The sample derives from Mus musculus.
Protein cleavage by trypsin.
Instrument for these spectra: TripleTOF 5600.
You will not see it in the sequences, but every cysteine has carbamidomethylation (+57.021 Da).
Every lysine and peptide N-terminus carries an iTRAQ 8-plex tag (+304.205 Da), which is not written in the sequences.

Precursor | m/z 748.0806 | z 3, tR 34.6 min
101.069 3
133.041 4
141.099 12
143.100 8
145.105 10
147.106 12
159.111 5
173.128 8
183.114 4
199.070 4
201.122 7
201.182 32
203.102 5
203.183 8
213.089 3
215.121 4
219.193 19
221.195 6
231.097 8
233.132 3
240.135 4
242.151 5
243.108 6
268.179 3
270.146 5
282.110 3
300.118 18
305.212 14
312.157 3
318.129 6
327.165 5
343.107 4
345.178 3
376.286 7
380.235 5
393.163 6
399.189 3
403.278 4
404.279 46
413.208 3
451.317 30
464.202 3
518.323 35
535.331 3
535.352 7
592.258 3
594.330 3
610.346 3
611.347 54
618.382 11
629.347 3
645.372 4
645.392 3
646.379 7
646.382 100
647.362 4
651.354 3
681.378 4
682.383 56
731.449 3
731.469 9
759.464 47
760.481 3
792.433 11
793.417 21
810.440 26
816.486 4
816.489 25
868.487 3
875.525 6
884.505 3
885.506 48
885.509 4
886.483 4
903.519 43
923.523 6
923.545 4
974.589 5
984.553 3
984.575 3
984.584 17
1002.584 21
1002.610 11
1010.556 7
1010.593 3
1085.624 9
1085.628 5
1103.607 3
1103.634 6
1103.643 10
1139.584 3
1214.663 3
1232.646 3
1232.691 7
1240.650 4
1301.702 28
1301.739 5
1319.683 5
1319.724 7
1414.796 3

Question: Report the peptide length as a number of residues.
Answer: 15 residues.

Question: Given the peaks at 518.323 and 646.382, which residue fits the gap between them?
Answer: The gap amounts to 128.059; the matching residue is glutamine (Q) at residue mass 128.059.

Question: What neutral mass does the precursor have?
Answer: Neutral mass: 2241.220 Da; formula: (m/z − 1.00728) × 3.

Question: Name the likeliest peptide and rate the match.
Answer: VNQIGSVTESLQACK 95%

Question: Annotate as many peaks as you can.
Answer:
101.069 Q immonium
133.041 C(cam) immonium
173.128 int(VT-CO)
183.114 int(VT-H2O)
201.122 int(VT)
203.102 int(TE-CO)
231.097 int(TE)
242.151 int(QI)
243.108 int(NQ)
300.118 int(TES-H2O)
305.212 intact tag
318.129 int(TES)
345.178 int(GSVT)
376.286 a1
404.279 b1
451.317 y1
518.323 b2
611.347 y2
618.382 a3
629.347 b3-NH3
646.382 b3
682.383 y3
731.469 a4
759.464 b4
792.433 y4-H2O
793.417 y4-NH3
810.440 y4
816.489 b5
875.525 a6
885.509 b6-H2O
886.483 b6-NH3
903.519 b6
923.523 y5
974.589 a7
984.575 b7-H2O
1002.584 b7
1010.556 y6
1085.624 b8-H2O
1103.634 b8
1214.663 b9-H2O
1232.691 b9
1240.650 y8
1301.702 b10-H2O
1414.796 b11-H2O

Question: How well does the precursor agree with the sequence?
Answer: From the calculated m/z, 748.0822, an error of -2.2 ppm follows.

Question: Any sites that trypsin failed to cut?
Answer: It has none.